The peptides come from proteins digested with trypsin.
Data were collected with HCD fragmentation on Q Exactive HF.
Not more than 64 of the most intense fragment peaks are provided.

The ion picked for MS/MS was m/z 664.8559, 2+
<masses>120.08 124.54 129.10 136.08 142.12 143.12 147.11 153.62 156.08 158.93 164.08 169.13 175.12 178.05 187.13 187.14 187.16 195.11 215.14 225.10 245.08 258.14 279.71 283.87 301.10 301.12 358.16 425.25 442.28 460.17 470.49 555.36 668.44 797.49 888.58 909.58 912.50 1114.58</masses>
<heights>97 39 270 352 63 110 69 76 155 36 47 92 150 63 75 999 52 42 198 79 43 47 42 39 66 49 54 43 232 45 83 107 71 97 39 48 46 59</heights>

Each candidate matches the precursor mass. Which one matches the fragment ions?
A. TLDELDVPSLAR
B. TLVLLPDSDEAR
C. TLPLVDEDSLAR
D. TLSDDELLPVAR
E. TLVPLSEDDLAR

Which one? D, TLSDDELLPVAR.

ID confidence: 0.99
Explained peaks: y1 at 175.12 | y4 at 442.28 | y5 at 555.36 | y6 at 668.44 | y7 at 797.49 | y8 at 912.50 | y10 at 1114.58 | b2 at 215.14 | y4-NH3 at 425.25 | a2 at 187.14 | internal DE at 245.08 | internal DEL at 358.16